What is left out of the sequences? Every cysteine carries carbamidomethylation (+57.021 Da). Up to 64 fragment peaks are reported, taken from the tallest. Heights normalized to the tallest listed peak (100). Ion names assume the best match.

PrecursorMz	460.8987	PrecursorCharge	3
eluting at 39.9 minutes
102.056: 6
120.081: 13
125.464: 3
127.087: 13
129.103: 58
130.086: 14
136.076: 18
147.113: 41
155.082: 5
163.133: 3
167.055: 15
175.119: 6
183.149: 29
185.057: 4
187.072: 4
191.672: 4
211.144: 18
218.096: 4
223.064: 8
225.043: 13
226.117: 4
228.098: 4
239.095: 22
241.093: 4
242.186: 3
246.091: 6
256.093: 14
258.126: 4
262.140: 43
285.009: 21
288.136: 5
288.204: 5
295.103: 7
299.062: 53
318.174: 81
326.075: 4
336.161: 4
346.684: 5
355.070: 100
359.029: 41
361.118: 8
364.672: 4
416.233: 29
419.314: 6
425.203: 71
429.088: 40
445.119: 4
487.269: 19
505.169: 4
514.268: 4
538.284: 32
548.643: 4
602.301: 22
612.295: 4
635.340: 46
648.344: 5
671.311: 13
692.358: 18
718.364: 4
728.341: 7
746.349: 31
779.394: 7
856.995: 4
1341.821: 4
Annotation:
127.09 internal GP-CO
129.10 y1-H2O
130.09 y1-NH3
136.08 imm Y
147.11 y1
155.08 internal GP
183.15 internal PI-CO
187.07 internal AD
211.14 internal PI
262.14 y2
318.17 y5^2+
336.16 b6-H2O^2+
346.68 y6^2+
364.67 b7-H2O^2+
416.23 b3
425.20 y3
487.27 b4
538.28 y4
602.30 b5
635.34 y5
692.36 y6
728.34 b7-H2O
746.35 b7
779.39 y7
Possible peptides: {"[Carbamyl]-KIMADSGPIYDK": "99%"}
Modifications: carbamylation on the N-terminus
Error: -0.9 ppm
Backbone bonds with an ion: 9 of 11
Species: Homo sapiens
Measured neutral mass: 1379.674 Da

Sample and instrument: The specimen is from Homo sapiens. Conditions of this sample: strain: OVCAR433; material: exosomes from cell culture; health: epithelial ovarian cancer; method: Q Exactive LC-MS/MS. Proteins were digested with trypsin. Fragmentation method: HCD.